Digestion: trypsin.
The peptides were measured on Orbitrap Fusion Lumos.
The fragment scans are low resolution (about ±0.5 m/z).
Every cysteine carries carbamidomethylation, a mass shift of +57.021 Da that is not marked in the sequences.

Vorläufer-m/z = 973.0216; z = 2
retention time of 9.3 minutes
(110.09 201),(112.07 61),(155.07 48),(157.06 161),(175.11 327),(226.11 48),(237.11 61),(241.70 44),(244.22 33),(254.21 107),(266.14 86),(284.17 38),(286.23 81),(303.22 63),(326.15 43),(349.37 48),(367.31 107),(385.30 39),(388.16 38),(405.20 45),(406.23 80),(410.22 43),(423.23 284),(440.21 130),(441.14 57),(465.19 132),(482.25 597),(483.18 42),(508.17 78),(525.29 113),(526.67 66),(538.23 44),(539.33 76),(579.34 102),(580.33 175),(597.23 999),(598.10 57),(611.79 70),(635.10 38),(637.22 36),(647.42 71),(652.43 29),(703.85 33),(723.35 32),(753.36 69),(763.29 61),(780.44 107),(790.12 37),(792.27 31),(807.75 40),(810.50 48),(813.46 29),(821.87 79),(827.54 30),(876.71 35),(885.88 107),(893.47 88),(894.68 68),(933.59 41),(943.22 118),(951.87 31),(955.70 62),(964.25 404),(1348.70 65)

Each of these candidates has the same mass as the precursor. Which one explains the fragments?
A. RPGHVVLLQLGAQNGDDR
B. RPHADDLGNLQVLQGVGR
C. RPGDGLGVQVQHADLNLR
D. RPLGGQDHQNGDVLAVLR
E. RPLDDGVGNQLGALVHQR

It's E: RPLDDGVGNQLGALVHQR. The matched b and y ions number 6 for A, 6 for B, 7 for C, 8 for D and 23 for E.

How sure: confident, 99%
Identified fragments: y1 175.11 | y2 303.22 | y3 440.21 | y4 539.33 | y5 652.43 | y6 723.35 | y7 780.44 | y8 893.47 | y13 1348.70 | y15 2+ 790.12 | b2 254.21 | b3 367.31 | b4 482.25 | b5 597.23 | b7 753.36 | b8 810.50 | y1-H2O 157.06 | y2-NH3 286.23 | y3-NH3 423.23 | b2-NH3 237.11 | b3-H2O 349.37 | b4-NH3 465.19 | b5-H2O 579.34 | b5-NH3 580.33 | b6-NH3 637.22 | a2 226.11 | b17 2+ or y17-H2O 2+ 885.88 | p-H2O 2+ 964.25 | imm H 110.09 | b4 iso1 483.18 | b5 iso1 598.10